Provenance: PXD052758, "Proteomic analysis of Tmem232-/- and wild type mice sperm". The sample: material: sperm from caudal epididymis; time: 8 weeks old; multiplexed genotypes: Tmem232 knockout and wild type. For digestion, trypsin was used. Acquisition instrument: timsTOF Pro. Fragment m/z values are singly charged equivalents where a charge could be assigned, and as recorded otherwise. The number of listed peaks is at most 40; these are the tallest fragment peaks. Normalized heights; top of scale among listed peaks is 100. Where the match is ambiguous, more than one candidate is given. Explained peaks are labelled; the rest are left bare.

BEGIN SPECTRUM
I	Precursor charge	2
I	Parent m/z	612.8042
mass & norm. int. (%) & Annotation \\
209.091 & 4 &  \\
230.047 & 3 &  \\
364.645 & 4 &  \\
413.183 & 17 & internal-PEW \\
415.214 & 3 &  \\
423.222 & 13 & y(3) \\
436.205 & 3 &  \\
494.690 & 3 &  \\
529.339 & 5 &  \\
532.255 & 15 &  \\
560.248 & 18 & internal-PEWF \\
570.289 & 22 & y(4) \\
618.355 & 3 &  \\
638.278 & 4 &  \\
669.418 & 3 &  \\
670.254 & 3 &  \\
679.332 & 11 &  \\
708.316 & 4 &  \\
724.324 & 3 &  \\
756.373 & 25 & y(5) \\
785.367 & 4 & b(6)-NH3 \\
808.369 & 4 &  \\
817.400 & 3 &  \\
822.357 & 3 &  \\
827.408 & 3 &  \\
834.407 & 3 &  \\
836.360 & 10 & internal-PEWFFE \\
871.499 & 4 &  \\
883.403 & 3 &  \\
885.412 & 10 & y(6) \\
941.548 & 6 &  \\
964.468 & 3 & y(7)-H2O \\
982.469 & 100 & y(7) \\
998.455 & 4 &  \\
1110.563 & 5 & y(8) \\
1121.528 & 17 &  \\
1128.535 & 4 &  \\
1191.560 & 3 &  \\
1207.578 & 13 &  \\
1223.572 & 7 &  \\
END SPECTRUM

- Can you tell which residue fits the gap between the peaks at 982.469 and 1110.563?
  The spacing comes out at 128.094. That corresponds to lysine (K), residue mass 128.095.

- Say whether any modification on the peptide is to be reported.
  No, there is none to report.

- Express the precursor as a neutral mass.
  Subtract 1.00728 from the m/z and multiply the result by 2: 1223.594 Da.

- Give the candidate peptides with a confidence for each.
  NKPEWFFEK
Conf.: confident